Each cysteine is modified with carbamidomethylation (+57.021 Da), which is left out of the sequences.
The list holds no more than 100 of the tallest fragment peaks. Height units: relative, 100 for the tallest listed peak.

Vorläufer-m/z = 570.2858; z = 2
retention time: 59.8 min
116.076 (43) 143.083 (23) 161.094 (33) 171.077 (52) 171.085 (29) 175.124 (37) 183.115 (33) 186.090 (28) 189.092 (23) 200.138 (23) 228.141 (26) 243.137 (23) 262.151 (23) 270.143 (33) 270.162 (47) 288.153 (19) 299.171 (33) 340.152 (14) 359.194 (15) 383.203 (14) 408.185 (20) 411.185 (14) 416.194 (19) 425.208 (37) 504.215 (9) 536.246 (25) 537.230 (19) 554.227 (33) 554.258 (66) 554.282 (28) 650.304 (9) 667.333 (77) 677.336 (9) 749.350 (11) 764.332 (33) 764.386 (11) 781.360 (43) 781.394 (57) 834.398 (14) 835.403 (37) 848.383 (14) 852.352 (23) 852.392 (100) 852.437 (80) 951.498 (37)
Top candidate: STVANLEYSR (0.99)
Modified residues: none
Monoisotopic mass: 1138.5619 Da
Precursor error: -4.2 ppm
Share of listed intensity explained: 51%
Bond coverage: 7 of 9
Observed mass: 1138.557 Da
What each peak is:
y(2): 262.151
y(3): 425.208
y(4): 554.258
y(5): 667.333
y(6): 781.394
y(7): 852.437
y(8): 951.498
b(3): 288.153
b(4): 359.194
y(3)-NH3: 408.185
y(4)-H2O: 536.246
y(4)-NH3: 537.230
y(5)-NH3: 650.304
y(7)-H2O: 834.398
y(7)-NH3: 835.403
b(2)-H2O: 171.077
b(3)-H2O: 270.143
a(2): 161.094
internal AN: 186.090
internal ANL: 299.171

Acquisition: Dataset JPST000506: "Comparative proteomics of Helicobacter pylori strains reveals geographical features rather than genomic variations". Recorded for this sample: organism: Helicobacter pylori. The protein sample was treated with trypsin for digestion.